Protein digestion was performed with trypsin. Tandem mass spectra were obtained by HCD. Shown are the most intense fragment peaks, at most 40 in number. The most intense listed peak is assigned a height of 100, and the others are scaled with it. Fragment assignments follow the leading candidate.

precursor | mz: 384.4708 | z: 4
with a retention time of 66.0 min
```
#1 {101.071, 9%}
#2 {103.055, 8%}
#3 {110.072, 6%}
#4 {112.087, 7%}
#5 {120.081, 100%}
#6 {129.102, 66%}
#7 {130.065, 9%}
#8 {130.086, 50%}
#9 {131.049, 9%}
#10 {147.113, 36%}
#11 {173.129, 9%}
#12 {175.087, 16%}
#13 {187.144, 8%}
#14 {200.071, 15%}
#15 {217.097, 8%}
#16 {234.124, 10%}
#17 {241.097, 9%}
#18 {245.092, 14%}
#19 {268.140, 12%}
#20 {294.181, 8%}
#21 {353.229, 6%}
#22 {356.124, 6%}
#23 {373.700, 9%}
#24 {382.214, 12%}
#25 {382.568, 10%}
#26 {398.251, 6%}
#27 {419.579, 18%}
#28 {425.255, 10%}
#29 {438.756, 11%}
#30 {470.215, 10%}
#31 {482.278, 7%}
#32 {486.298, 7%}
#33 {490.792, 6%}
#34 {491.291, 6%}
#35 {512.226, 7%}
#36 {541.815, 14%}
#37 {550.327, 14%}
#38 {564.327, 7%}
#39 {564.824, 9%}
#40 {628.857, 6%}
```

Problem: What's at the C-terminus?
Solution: That is lysine (K).

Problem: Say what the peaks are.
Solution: 147.113 y1 +K, 294.181 y2 +F, 382.214 y6^2, 438.756 y7^2 +L, 382.568 y9^3 +RI, 425.255 y10^3 +Q, 129.102 y1-H2O, 130.086 y1-NH3, 373.700 y6-NH3^2, 245.092 b2-NH3, 234.124 a2, 398.251 internal QRI, 101.071 imm Q, 112.087 imm R-NH3, 120.081 imm F

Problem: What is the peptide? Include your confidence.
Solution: NFQRILQRQGFK - very strong, 99%